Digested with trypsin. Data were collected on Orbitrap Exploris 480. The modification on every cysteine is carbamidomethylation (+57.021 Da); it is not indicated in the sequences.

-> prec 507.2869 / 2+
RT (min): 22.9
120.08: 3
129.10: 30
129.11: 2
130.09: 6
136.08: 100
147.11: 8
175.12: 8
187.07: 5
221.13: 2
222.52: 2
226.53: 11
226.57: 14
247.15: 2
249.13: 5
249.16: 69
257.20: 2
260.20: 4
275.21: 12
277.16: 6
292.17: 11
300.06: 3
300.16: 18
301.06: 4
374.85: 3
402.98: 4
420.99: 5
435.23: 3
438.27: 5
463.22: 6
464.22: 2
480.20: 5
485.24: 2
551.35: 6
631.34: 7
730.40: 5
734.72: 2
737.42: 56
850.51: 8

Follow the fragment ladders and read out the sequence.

The precursor ion (m/z 507.2869, charge 2+) has a neutral mass of 1012.559 Da.

The y ladder begins at 19.018 (water plus a proton) and is read from the C-terminus:
y1 147.11: +128.09 = K
y2 275.21: +128.10 = K
y3 438.27: +163.06 = Y
y4 551.35: +113.08 = L/I
y ion 737.42: +186.07 = a gap that fits W, or A + D, or E + G (order open)
y ion 850.51: +113.09 = L/I
From the last y ion to the intact peptide (MH+): 163.06 = Y

b series from the N-terminal end, starting value H+ (1.007):
b2 277.16: +276.15 = a gap that fits L/I + Y (order open)
b ion 463.22: +186.06 = a gap that fits W, or A + D, or E + G (order open)

Sequence with mass gaps: YL{186.06}LYKK. L stands for leucine or isoleucine, which have the same mass.

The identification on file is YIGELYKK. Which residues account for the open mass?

186.06: GE, 186.064 by calculation
Its calculated mass is 1012.559 Da, and the precursor gives 1012.559.

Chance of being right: 99%
Identified fragments: 129.10 [y1-18]; 130.09 [y1-17]; 136.08 [imm. Y]; 147.11 [y1]; 187.07 [int GE]; 249.16 [a2]; 257.20 [y2-18]; 275.21 [y2]; 277.16 [b2]; 292.17 [int YK]; 300.16 [int IGE]; 435.23 [a4]; 438.27 [y3]; 463.22 [b4]; 551.35 [y4]; 737.42 [y6]; 850.51 [y7]